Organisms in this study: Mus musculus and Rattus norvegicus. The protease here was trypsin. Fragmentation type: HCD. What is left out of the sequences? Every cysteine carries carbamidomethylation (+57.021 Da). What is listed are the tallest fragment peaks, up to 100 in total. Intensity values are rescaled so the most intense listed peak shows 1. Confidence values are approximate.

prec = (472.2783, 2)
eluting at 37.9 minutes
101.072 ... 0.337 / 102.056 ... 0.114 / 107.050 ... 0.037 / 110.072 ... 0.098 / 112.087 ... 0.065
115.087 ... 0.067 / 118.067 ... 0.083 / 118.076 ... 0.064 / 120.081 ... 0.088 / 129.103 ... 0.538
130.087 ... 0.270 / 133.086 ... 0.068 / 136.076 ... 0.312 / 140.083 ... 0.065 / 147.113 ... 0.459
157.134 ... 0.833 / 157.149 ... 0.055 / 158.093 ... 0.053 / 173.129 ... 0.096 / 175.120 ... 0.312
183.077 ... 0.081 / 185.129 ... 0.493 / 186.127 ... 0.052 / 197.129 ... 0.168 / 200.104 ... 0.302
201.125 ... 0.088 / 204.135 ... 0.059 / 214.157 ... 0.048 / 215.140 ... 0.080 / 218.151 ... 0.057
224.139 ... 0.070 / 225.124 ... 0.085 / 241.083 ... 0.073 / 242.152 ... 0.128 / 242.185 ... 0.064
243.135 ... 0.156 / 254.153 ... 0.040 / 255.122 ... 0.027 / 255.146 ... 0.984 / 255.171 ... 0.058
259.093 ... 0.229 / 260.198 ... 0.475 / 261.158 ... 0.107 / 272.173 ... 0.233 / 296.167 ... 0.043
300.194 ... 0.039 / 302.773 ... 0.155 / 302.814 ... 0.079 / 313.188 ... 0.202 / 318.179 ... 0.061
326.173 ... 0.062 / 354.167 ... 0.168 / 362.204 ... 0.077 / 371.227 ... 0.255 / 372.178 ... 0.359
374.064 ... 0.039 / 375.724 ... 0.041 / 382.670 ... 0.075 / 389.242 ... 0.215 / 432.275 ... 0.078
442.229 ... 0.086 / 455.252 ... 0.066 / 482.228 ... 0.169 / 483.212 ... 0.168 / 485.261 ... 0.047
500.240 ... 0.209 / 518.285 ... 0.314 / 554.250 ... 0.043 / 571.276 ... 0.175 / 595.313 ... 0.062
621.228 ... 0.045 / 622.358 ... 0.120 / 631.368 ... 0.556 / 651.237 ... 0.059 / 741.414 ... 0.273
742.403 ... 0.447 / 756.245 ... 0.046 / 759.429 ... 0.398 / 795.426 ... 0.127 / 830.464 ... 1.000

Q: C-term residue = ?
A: That is lysine (K).

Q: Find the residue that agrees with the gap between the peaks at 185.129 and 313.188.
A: The match is glutamine (Q): gap 128.059, residue mass 128.059.

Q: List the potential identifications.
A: IAQLEEIK
Estimated confidence: 0.99
Other contenders: -

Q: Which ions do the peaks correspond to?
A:
- y7+, 830.464
- a2+, 157.134
- y5+, 631.368
- y1-H2O+, 129.103
- b2+, 185.129
- y2+, 260.198
- y1+, 147.113
- y6-NH3+, 742.403
- y6+, 759.429
- int LEE, 372.178
- immonium Q, 101.072
- y4+, 518.285
- int AQ, 200.104
- y6-H2O+, 741.414
- y1-NH3+, 130.087
- y3-H2O+, 371.227
- int EE, 259.093
- y3+, 389.242
- int QLEE, 500.240
- b3+, 313.188
- int LEE-H2O, 354.167
- int LE, 243.135
- int QL, 242.152
- immonium E, 102.056
- int AQLE, 442.229
- int LE-H2O, 225.124
- int LE-CO, 215.140
- int EE-H2O, 241.083
- y2-H2O+, 242.185
- int QL-CO, 214.157
- int LEEI, 485.261

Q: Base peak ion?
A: The ion at m/z 830.464 is y7+, corresponding to the last 7 residues (AQLEEIK), charge 1+.